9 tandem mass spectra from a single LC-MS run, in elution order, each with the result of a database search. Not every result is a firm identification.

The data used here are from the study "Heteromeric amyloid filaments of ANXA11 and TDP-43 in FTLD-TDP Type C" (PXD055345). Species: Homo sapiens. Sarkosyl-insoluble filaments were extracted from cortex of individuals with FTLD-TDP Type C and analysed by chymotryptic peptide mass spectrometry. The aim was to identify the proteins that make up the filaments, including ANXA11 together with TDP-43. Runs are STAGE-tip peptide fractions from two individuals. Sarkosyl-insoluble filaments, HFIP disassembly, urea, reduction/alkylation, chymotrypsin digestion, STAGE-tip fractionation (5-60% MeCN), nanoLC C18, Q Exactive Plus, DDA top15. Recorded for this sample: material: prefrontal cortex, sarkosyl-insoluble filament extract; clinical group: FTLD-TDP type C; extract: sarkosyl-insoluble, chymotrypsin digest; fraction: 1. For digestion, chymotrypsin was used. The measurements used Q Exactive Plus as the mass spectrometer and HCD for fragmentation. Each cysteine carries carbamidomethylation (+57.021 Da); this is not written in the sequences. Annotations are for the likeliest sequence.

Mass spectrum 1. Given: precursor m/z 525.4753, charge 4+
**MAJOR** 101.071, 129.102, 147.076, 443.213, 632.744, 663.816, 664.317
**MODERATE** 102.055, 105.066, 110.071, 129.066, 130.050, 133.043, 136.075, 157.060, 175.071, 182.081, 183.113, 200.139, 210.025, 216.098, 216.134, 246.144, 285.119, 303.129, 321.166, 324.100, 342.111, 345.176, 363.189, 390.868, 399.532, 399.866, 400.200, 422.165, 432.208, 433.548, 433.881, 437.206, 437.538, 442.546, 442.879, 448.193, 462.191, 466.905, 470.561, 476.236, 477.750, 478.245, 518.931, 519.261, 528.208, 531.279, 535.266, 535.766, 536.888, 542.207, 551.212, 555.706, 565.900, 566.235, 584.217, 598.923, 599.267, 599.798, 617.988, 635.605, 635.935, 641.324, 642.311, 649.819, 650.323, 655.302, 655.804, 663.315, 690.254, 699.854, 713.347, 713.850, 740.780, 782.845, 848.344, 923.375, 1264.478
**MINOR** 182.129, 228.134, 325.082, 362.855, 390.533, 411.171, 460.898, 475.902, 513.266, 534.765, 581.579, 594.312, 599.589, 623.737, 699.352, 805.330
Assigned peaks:
* 182.081 = y1 +Y
* 342.111 = y2 +C
* 411.171 = y6 2+
* 555.706 = y8 2+ +CE
* 584.217 = y9 2+ +G
* 1264.478 = y10 +P
* 632.744 = y10 2+
* 422.165 = y10 3+
* 690.254 = y11 2+ +D
* 740.780 = y12 2+ +T
* 536.888 = y13 3+ +K
* 848.344 = y14 2+ +S
* 565.900 = y14 3+
* 598.923 = y15 3+ +V
* 175.071 = b2 +SS
* 303.129 = b3 +Q
* 324.100 = y2-H2O
* 623.737 = y10-H2O 2+
* 157.060 = b2-H2O
* 285.119 = b3-H2O
* 147.076 = a2
* 345.176 = KTD internal
* 432.208 = SKTD internal
* 101.071 = Q immonium
* 102.055 = E immonium
* 110.071 = H immonium
* 133.043 = C(cam) immonium
* 136.075 = Y immonium
* 566.235 = y14 3+ isotope
Proposed sequence: SSQVSKTDPGCEERGHCY at M+2
Match confidence: 99%
Molecular formula: C83H129N27O33S2
Share of listed intensity explained: 38%
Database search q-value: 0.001

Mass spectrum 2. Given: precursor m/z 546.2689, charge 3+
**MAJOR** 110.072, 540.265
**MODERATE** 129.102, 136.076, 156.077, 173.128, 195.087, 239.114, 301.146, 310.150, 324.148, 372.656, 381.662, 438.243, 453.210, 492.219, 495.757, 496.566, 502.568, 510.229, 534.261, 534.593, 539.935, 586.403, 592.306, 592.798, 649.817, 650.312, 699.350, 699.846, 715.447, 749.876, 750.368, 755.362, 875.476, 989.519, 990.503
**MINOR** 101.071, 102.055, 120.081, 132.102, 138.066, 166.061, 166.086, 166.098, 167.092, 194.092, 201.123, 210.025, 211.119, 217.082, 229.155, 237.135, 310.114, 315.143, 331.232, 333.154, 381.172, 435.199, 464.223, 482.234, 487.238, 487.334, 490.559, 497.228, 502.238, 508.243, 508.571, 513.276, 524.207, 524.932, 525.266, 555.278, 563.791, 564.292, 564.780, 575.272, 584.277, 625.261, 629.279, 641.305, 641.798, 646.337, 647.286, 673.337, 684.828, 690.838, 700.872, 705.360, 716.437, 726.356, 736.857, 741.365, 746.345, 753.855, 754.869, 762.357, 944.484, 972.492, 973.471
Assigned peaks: nothing assigned
Proposed sequence: unidentified

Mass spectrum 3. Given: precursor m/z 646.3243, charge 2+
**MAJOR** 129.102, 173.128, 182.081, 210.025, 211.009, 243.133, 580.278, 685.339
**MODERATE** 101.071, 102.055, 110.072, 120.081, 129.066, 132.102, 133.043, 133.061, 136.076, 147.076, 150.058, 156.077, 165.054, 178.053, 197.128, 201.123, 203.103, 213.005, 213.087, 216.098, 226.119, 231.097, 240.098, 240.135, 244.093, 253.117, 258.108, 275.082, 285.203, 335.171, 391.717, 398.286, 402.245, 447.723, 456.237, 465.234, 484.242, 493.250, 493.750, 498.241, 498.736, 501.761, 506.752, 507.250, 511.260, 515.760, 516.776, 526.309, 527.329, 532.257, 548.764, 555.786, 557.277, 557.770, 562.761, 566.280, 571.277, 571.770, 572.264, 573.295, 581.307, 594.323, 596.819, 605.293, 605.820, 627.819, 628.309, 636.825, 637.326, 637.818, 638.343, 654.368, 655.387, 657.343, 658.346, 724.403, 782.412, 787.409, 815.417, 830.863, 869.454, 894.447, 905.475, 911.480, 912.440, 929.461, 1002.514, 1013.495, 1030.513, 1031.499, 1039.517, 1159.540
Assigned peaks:
* 132.102 = y1 +L
* 285.203 = b2 +RK
* 398.286 = b3 +L
* 527.329 = b4 +E
* 655.387 = b5 +Q
* 815.417 = b6 +C
* 929.461 = b7 +N
* 465.234 = b7 2+
* 1030.513 = b8 +T
* 515.760 = b8 2+
* 1159.540 = b9 +E
* 580.278 = b9 2+
* 243.133 = y2-H2O
* 912.440 = b7-NH3
* 506.752 = b8-H2O 2+
* 571.277 = b9-H2O 2+
* 571.770 = b9-NH3 2+
* 1002.514 = a8
* 636.825 = precursor-H2O 2+
* 101.071 = Q immonium
* 102.055 = E immonium
* 133.043 = C(cam) immonium
* 507.250 = b8-H2O 2+ isotope
* 637.326 = precursor-H2O 2+ isotope
Proposed sequence: RKLEQCNTEL at M+1
Match confidence: 90%
Molecular formula: C52H91N17O19S
Share of listed intensity explained: 29%
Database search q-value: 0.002

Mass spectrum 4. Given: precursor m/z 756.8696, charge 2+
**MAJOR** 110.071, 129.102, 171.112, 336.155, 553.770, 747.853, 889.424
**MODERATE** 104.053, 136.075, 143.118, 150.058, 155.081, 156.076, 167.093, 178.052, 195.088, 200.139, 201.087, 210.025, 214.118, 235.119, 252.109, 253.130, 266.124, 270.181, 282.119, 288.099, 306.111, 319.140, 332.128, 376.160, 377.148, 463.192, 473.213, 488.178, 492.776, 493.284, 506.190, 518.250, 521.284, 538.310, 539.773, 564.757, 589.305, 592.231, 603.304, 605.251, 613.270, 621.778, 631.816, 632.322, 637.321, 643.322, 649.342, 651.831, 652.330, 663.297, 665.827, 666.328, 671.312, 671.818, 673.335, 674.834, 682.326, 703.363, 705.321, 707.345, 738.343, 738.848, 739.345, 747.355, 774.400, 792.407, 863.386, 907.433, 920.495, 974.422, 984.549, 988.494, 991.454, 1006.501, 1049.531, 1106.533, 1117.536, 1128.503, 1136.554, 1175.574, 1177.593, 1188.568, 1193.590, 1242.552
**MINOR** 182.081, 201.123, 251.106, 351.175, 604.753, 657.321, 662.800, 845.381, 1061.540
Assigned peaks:
* 182.081 = y1 +Y
* 319.140 = y2 +H
* 376.160 = y3 +G
* 463.192 = y4 +S
* 592.231 = y5 +E
* 705.321 = y6 +L
* 863.386 = y8 +GT
* 991.454 = y9 +Q
* 1128.503 = y10 +H
* 564.757 = y10 2+
* 1242.552 = y11 +N
* 621.778 = y11 2+
* 671.312 = y12 2+ +V
* 171.112 = b2 +AV
* 270.181 = b3 +V
* 521.284 = b5 +NH
* 649.342 = b6 +Q
* 920.495 = b9 +GTL
* 1049.531 = b10 +E
* 1136.554 = b11 +S
* 1193.590 = b12 +G
* 665.827 = b13 2+ +H
* 845.381 = y8-H2O
* 974.422 = y9-NH3
* 613.270 = y11-NH3 2+
* 662.800 = y12-NH3 2+
* 632.322 = b6-NH3
* 1175.574 = b12-H2O
* 657.321 = b13-NH3 2+
* 143.118 = a2
* 493.284 = a5
* 747.355 = precursor-H2O 2+
* 747.853 = precursor-NH3 2+
* 167.093 = GH-CO internal
* 195.088 = GH internal
* 214.118 = VN internal
* 252.109 = NH internal
* 266.124 = HQ internal
* 282.119 = SGH internal
* 351.175 = VNH internal
* 110.071 = H immonium
* 136.075 = Y immonium
* 663.297 = y12-NH3 2+ isotope
* 666.328 = b13 2+ isotope
* 671.818 = y12 2+ isotope
Proposed sequence: AVVNHQGTLESGHY at M+1
Match confidence: 99%
Molecular formula: C65H98N20O22
Share of listed intensity explained: 51%
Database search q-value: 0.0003

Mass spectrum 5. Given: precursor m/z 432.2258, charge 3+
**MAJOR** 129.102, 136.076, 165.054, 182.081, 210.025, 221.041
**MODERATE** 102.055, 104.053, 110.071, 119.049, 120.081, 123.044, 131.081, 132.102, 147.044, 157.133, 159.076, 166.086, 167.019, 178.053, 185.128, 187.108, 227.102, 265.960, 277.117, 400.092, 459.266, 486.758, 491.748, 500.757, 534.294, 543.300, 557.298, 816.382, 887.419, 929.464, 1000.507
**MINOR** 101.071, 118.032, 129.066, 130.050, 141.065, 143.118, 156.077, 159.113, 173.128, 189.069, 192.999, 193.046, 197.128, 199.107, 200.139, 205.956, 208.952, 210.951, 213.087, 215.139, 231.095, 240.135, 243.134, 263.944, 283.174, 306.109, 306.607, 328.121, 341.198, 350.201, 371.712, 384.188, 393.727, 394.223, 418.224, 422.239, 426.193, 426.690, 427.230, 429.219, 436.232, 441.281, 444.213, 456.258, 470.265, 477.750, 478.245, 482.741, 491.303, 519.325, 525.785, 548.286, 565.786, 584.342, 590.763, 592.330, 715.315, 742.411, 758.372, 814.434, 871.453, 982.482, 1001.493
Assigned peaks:
* 182.081 = y1 +Y
* 185.128 = b2 +LA
* 456.258 = b4 +DR
* 584.342 = b5 +K
* 742.411 = b7 +GT
* 371.712 = b7 2+
* 871.453 = b8 +E
* 436.232 = b8 2+
* 1000.507 = b9 +E
* 500.757 = b9 2+
* 557.298 = b10 2+ +L
* 427.230 = b8-H2O 2+
* 982.482 = b9-H2O
* 491.748 = b9-H2O 2+
* 548.286 = b10-H2O 2+
* 157.133 = a2
* 102.055 = E immonium
* 136.076 = Y immonium
Proposed sequence: LADRKGTEELY
Match confidence: 99%
Molecular formula: C56H91N15O20
Error: -0.7 ppm
Share of listed intensity explained: 34%
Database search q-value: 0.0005

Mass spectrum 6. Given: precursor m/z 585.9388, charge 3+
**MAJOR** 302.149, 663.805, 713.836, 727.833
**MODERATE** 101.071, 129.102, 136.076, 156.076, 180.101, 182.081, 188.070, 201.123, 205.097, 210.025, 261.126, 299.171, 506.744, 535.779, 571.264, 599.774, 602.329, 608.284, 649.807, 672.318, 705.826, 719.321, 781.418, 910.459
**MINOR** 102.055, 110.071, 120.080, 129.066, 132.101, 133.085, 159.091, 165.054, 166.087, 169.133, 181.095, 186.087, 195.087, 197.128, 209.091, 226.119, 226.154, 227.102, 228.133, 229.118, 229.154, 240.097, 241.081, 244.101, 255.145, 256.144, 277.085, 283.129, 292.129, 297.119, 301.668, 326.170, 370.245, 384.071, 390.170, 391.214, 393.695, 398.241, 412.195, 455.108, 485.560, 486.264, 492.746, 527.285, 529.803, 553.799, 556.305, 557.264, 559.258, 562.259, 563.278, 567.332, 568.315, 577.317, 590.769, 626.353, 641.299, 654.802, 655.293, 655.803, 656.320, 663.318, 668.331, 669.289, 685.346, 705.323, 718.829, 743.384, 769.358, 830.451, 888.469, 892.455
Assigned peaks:
* 205.097 = y1 +W
* 302.149 = y2 +P
* 393.695 = b6 2+
* 506.744 = b8 2+ +PE
* 571.264 = b9 2+ +E
* 599.774 = b10 2+ +G
* 663.805 = b11 2+ +Q
* 727.833 = b12 2+ +Q
* 412.195 = y3-H2O
* 769.358 = b6-NH3
* 562.259 = b9-H2O 2+
* 590.769 = b10-H2O 2+
* 654.802 = b11-H2O 2+
* 655.293 = b11-NH3 2+
* 718.829 = b12-H2O 2+
* 719.321 = b12-NH3 2+
* 186.087 = GQ internal
* 209.091 = PE-H2O internal
* 226.119 = QP internal
* 227.102 = PE internal
* 101.071 = Q immonium
* 102.055 = E immonium
* 159.091 = W immonium
Proposed sequence: RRNEETPEEGQQPW
Match confidence: 99%
Molecular formula: C73H110N24O27
Error: -1.5 ppm
Share of listed intensity explained: 49%
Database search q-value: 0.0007

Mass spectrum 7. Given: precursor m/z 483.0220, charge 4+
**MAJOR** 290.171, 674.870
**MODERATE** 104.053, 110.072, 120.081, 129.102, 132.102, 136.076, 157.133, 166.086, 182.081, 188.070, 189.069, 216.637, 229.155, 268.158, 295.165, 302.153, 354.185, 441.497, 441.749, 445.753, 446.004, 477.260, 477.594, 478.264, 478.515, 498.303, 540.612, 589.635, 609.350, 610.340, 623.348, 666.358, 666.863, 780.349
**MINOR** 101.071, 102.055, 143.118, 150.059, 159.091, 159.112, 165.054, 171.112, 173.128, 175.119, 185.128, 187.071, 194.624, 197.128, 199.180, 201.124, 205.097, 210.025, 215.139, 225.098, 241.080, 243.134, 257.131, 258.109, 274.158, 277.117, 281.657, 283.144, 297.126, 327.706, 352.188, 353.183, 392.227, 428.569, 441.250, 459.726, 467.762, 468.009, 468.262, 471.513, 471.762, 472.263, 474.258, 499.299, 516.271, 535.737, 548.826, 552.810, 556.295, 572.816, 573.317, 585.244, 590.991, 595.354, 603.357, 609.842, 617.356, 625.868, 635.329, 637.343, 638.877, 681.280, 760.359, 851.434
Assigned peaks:
* 166.086 = y1 +F
* 290.171 = y4 2+ +TRR
* 459.726 = y7 2+ +SHD
* 516.271 = y8 2+ +I
* 572.816 = y9 2+ +I
* 477.260 = y11 3+ +RE
* 590.991 = y14 3+ +LID
* 498.303 = b4
* 327.706 = b5 2+ +R
* 392.227 = b6 2+ +E
* 548.826 = b9 2+ +IIS
* 617.356 = b10 2+ +H
* 674.870 = b11 2+ +D
* 281.657 = y4-NH3 2+
* 666.358 = b11-NH3 2+
* 478.264 = precursor-NH3 4+
* 102.055 = E immonium
* 110.072 = H immonium
* 120.081 = F immonium
* 477.594 = y11 3+ isotope
* 478.515 = precursor-NH3 4+ isotope
* 573.317 = y9 2+ isotope
* 666.863 = b11-NH3 2+ isotope
Proposed sequence: RLIDREIISHDTRRF at M+2
Match confidence: 99%
Molecular formula: C83H139N29O24
Share of listed intensity explained: 41%
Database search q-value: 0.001

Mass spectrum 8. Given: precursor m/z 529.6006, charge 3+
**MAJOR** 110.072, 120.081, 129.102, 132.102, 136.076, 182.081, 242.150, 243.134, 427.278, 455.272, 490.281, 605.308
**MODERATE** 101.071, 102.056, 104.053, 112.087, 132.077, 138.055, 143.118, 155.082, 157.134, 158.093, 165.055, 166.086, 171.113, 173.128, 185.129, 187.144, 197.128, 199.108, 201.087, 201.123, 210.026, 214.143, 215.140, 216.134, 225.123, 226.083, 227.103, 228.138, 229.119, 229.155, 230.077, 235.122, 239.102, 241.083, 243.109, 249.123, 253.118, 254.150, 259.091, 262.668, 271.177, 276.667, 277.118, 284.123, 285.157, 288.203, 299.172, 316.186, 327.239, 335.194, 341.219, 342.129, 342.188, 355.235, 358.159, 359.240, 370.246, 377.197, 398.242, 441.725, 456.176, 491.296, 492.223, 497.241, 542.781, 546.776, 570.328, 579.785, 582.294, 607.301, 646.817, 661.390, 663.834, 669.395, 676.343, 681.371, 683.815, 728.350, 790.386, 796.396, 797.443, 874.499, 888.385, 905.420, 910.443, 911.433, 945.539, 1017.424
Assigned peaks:
* 132.102 = y1 +L
* 288.203 = y2 +R
* 359.240 = y3 +A
* 490.281 = y4 +M
* 605.308 = y5 +D
* 676.343 = y6 +A
* 790.386 = y7 +N
* 905.420 = y8 +D
* 342.188 = b3 +ARN
* 455.272 = b4 +I
* 228.138 = b4 2+
* 276.667 = b5 2+ +P
* 681.371 = b6 +E
* 796.396 = b7 +D
* 910.443 = b8 +N
* 271.177 = y2-NH3
* 888.385 = y8-NH3
* 1017.424 = y9-NH3
* 427.278 = a4
* 342.129 = PED internal
* 456.176 = PEDN internal
* 102.056 = E immonium
* 104.053 = M immonium
* 112.087 = R-NH3 immonium
Proposed sequence: ARNIPEDNADMARL at M+1
Match confidence: 90%
Molecular formula: C64H108N22O23S
Share of listed intensity explained: 33%
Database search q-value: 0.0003

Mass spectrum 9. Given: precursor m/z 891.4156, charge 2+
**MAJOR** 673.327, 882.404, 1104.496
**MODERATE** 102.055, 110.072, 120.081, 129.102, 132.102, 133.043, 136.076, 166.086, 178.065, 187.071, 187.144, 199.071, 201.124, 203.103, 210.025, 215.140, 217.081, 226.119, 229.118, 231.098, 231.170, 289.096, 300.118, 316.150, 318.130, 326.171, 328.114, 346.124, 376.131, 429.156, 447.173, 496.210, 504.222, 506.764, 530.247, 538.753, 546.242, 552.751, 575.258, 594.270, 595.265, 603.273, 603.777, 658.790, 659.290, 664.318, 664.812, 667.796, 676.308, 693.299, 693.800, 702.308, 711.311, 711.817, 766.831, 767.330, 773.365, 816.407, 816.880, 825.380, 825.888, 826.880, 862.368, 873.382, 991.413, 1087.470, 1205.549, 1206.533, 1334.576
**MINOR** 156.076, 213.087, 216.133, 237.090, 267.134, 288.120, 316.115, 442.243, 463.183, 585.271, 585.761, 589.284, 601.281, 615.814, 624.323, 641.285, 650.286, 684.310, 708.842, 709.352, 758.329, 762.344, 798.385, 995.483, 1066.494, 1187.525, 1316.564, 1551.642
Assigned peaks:
* 132.102 = y1 +L
* 231.170 = y2 +V
* 289.096 = b2 +CQ
* 376.131 = b3 +S
* 504.222 = b4 +K
* 575.258 = b5 +A
* 676.308 = b6 +T
* 862.368 = b8 +GE
* 991.413 = b9 +E
* 496.210 = b9 2+
* 1104.496 = b10 +I
* 552.751 = b10 2+
* 1205.549 = b11 +T
* 603.273 = b11 2+
* 1334.576 = b12 +E
* 667.796 = b12 2+
* 711.311 = b13 2+ +S
* 1087.470 = b10-NH3
* 1187.525 = b11-H2O
* 594.270 = b11-H2O 2+
* 1316.564 = b12-H2O
* 658.790 = b12-H2O 2+
* 702.308 = b13-H2O 2+
* 766.831 = b14-H2O 2+
* 767.330 = b14-NH3 2+
* 133.043 = a1
* 882.404 = precursor-NH3 2+
* 288.120 = TGE internal
* 300.118 = TES-H2O internal
* 316.115 = GEE internal
* 316.150 = SEV internal
* 318.130 = TES internal
* 328.114 = ESE-H2O internal
* 346.124 = ESE internal
* 447.173 = TESE internal
* 102.055 = E immonium
* 603.777 = b11 2+ isotope
* 659.290 = b12-H2O 2+ isotope
* 711.817 = b13 2+ isotope
Proposed sequence: CQSKATGEEITESEVL at M+1
Match confidence: 99%
Molecular formula: C72H121N19O31S
Share of listed intensity explained: 49%
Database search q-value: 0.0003